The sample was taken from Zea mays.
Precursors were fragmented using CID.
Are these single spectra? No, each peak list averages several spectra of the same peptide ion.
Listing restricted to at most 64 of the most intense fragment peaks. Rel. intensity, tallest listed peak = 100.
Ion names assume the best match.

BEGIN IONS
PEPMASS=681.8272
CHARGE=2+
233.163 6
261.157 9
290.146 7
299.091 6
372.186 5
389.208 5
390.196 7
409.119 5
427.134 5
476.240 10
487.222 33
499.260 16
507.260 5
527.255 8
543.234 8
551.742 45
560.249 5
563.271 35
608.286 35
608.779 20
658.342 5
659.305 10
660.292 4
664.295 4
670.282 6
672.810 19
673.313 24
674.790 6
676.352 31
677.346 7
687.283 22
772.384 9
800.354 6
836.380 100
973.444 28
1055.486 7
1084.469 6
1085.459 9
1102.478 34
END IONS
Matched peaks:
y2	290.146
y3	389.208
y4	476.240
y5	563.271
y6	676.352
y7	836.380
y8	973.444
y8^2	487.222
y9	1102.478
y9^2	551.742
y10^2	608.286
b2	261.157
b3	390.196
b4	527.255
b5	687.283
y6-H2O	658.342
y9-H2O	1084.469
y9-NH3	1085.459
y9-NH3^2	543.234
b3-H2O	372.186
b9-H2O	1055.486
a2	233.163
a4	499.260
prec-H2O^2	672.810
EHC(+57.02)-H2O internal	409.119
EHC(+57.02) internal	427.134
y10^2 M+1	608.779
prec-H2O^2 M+1	673.313
y6 M+1	677.346
Best hit: FIEHC(+57.02)LSSVDR
Estimated probability: 99%
Formula: C58H91N17O19S; Monoisotopic mass: 1361.6398 Da; Intensity explained: 90%